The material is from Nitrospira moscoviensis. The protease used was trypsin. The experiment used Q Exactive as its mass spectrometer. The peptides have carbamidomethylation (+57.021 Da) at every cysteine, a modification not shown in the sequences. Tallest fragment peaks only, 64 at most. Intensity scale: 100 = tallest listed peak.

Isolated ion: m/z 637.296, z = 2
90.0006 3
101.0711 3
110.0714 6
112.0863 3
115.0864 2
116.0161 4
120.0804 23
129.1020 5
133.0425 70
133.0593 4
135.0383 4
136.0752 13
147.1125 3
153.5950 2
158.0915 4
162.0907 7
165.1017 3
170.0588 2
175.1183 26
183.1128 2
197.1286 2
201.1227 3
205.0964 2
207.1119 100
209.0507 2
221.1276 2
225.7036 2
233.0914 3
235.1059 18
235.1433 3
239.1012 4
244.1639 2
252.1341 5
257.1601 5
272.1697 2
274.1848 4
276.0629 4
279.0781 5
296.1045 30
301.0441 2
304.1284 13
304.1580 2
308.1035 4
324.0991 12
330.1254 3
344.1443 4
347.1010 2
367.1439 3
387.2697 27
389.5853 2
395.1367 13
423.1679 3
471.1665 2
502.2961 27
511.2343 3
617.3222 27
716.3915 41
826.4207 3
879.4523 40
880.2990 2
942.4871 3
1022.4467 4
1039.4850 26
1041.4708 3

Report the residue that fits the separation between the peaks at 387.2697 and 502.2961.
Taking the difference yields 115.0264, in agreement with aspartate (D), residue mass 115.0269.

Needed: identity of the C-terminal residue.
Arginine (R)

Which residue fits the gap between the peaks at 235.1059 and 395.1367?
For a gap of 160.0308, the match is cysteine (C) with carbamidomethylation, with residue mass 160.0306.

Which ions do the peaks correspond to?
| m/z | ion |
|---|---|
| 175.1183 | y1 +R |
| 274.1848 | y2 +V |
| 387.2697 | y3 +L |
| 502.2961 | y4 +D |
| 617.3222 | y5 +D |
| 716.3915 | y6 +V |
| 879.4523 | y7 +Y |
| 1039.4850 | y8 +C |
| 235.1059 | b2 +SF |
| 395.1367 | b3 +C |
| 158.0915 | y1-NH3 |
| 257.1601 | y2-NH3 |
| 207.1119 | a2 |
| 367.1439 | a3 |
| 296.1045 | internal CY-CO |
| 308.1035 | internal FC |
| 324.0991 | internal CY |
| 330.1254 | internal VDD |
| 344.1443 | internal DDL |
| 423.1679 | internal CYV |
| 471.1665 | internal FCY |
| 112.0863 | immonium R-NH3 |
| 120.0804 | immonium F |
| 133.0425 | immonium C(cam) |
| 136.0752 | immonium Y |

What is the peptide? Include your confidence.
SFCYVDDLVR (0.99)